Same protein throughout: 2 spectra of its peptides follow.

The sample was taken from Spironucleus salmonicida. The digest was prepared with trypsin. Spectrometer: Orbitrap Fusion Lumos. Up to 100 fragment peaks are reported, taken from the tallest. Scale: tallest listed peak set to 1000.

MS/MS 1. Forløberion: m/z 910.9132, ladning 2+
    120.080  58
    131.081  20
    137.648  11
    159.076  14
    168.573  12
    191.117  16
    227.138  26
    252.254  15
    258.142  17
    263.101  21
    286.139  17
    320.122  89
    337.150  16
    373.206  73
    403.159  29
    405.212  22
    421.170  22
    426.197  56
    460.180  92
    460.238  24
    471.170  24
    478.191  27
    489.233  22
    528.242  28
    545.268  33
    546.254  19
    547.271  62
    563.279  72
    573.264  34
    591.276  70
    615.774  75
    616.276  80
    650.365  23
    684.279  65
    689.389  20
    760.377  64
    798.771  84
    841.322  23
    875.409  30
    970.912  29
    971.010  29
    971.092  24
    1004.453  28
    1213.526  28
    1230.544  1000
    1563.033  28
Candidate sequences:
1. SAFDGLPEEDNVSSPEK [confident]
Fragment assignments:
ion	m/z
y3	373.206
y4	460.238
y5	547.271
y7	760.377
y8	875.409
y9	1004.453
y11	1230.544
y11++	615.774
b2	159.076
b4	421.170
b5	478.191
b6	591.276
y2-H2O	258.142
y11-NH3	1213.526
b4-H2O	403.159
b5-H2O	460.180
b6-H2O	573.264
a2	131.081
a6	563.279
FD internal	263.101
DGL internal	286.139
FDG internal	320.122
PEED internal	471.170
PEEDNV internal	684.279
imm(F)	120.080
y11++ M+1	616.276

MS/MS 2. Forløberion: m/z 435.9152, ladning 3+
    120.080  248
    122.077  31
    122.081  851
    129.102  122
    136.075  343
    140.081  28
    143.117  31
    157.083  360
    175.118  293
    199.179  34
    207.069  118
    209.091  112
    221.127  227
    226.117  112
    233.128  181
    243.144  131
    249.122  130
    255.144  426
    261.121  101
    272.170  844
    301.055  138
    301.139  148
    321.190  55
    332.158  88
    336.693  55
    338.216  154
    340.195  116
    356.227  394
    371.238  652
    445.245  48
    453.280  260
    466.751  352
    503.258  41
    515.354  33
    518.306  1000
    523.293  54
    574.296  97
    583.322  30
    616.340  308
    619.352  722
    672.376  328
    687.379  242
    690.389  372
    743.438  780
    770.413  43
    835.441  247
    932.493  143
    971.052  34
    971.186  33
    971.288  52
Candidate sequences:
1. NKIPYATFVPR [confident]
Fragment assignments:
ion	m/z
y1	175.118
y2	272.170
y3	371.238
y4	518.306
y5	619.352
y6	690.389
b2	243.144
b2++	122.077
b3	356.227
b4	453.280
b5	616.340
b6	687.379
y2-NH3	255.144
y6-H2O	672.376
y6-H2O++	336.693
y7-H2O	835.441
y8-H2O	932.493
y8-H2O++	466.751
y9-H2O++	523.293
b2-NH3	226.117
b3-H2O	338.216
b7-H2O	770.413
TF-CO internal	221.127
PY-CO internal	233.128
TF internal	249.122
PY internal	261.121
PYA internal	332.158
IPYA internal	445.245
imm(F)	120.080
imm(Y)	136.075

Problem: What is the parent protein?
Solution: Intraflagellar transport protein 88 (SS50377_13051, V6LRK5).

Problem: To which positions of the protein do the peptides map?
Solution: SAFDGLPEEDNVSSPEK (37-53), NKIPYATFVPR (476-486).

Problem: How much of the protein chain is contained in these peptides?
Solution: Residues covered: 28; residues in the protein: 818; coverage: 3%.